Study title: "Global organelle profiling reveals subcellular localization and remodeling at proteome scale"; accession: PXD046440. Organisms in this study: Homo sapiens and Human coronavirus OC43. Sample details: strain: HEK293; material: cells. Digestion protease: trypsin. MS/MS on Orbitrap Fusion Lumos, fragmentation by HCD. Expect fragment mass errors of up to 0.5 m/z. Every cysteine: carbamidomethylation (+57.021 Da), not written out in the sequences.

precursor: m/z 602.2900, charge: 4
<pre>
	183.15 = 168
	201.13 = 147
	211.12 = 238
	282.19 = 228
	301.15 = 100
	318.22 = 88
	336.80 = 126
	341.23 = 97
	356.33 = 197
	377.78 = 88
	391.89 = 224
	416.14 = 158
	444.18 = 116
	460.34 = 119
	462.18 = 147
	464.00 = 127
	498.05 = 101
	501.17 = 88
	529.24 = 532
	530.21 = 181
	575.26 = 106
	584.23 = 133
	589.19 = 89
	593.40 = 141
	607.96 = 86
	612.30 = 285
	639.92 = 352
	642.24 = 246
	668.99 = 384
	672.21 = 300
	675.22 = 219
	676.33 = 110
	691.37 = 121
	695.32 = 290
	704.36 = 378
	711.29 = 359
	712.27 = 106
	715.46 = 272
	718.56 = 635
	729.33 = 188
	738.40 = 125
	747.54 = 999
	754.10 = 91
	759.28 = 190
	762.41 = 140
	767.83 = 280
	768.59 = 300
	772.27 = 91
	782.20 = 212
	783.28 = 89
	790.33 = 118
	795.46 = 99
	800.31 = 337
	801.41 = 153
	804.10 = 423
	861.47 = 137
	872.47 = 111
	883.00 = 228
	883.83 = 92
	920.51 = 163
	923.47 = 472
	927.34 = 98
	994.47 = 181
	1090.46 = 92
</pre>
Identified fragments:
| m/z | ion |
|---|---|
| 318.22 | y3 |
| 675.22 | y6 |
| 790.33 | y7 |
| 927.34 | y8 |
| 1090.46 | y9 |
| 639.92 | y11^2+ |
| 747.54 | y13^2+ |
| 804.10 | y14^2+ |
| 883.00 | y16^2+ |
| 301.15 | b2 |
| 416.14 | b3 |
| 529.24 | b4 |
| 642.24 | b5 |
| 729.33 | b6 |
| 800.31 | b7 |
| 711.29 | b6-18 |
| 501.17 | a4 or b9^2+ |
| 589.19 | y10^2+ or y16^3+ |
| 772.27 | y7-18 or a7 |
| 530.21 | b4 M+1 |
| 676.33 | y6 M+1 |
| 712.27 | b6-18 M+1 |
| 801.41 | b7 M+1 |
Proposed peptide: HYDLLSALSQTSYHDPIM(ox)GNK
Estimated probability: 99%
Molecular formula: C105H160N28O35S; Monoisotopic mass: 2405.1322 Da; Precursor mass error: -0.5 ppm; Backbone bonds with an ion: 13 of 20; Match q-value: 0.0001; Protein's organism: Homo sapiens; Order not fixed by the main ion series: H1-Y2, S9-Q10, T11-S12, P16-M18, G19-K21